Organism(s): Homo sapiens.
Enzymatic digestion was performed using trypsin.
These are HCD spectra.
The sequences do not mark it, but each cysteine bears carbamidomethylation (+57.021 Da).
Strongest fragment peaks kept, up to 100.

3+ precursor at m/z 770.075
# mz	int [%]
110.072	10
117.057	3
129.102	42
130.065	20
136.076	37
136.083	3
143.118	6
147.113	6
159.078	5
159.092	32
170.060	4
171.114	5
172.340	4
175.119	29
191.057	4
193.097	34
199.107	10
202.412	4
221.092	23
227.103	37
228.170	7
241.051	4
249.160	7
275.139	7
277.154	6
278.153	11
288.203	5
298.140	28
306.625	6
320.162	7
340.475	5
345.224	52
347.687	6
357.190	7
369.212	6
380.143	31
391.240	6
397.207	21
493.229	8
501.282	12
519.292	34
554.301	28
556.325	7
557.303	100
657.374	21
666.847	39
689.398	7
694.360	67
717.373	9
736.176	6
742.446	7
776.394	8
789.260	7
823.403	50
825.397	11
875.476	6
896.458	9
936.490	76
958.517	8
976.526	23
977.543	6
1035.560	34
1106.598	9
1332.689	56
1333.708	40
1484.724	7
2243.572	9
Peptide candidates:
* GYVKAGLWTPEAVIEHPDAVR | 99%
PTMs: none | Intensity explained: 71% | Precursor neutral mass: 2307.203 Da | Stretches of unproven order: G1-Y2, K4-A5, G6-L7, P10-E11, P17-D18, A19-V20
Assignments:
110.072  Imm-H
136.076  Imm-Y
143.118  GL-CO internal
159.092  Imm-W
171.114  GL internal
175.119  y1
193.097  a2
199.107  TP internal
221.092  b2
227.103  PE internal
228.170  VK internal
298.140  PEA internal
320.162  b3
345.224  y3
347.687  y6++
357.190  GLW internal
397.207  PEAV internal
501.282  b5-H2O
519.292  b5
557.303  y5
666.847  y12++
689.398  b7
694.360  y6
717.373  y13++
823.403  y7
875.476  b8
936.490  y8
958.517  b9-H2O
976.526  b9
1035.560  y9
1106.598  y10
1332.689  y12